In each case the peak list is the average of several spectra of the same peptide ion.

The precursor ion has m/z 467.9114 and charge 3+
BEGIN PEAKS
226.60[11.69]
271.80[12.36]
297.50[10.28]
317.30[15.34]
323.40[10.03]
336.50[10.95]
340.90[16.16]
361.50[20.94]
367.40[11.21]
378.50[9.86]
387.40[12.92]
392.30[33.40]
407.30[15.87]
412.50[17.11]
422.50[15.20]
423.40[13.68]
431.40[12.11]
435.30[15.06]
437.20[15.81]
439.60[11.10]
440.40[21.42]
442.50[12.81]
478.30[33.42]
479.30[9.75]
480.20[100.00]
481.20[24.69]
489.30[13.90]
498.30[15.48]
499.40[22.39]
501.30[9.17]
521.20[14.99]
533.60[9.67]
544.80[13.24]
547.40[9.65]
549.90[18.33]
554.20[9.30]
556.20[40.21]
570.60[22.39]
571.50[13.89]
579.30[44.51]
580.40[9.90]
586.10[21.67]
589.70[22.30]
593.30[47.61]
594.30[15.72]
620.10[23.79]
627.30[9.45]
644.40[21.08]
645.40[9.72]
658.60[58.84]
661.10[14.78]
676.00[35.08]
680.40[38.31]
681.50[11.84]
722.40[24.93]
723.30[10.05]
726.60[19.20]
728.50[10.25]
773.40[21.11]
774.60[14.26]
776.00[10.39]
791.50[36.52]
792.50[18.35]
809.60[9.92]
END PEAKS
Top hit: RC(+57.02)YLETTAFLK
ID confidence: almost certain
Calculated monoisotopic mass: 1400.7122 Da
Backbone bonds with an ion: 6 of 10
Protein: Uncharacterized N-acetyltransferase YjgM (yjgM, P39337)
Residues the ladder does not order: R1-Y3, F9-K11
Ion assignments:
340.90	y6^2
407.30	y3
478.30	y4
479.30	y4 isotope
480.20	b3
481.20	b3 isotope
498.30	b8^2
579.30	y5
580.40	y5 isotope
593.30	b4
594.30	b4 isotope
680.40	y6
681.50	y6 isotope
722.40	b5
723.30	b5 isotope

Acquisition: Sample: Escherichia coli. Frag. method: CID. Fragment tolerance: 0.5 m/z.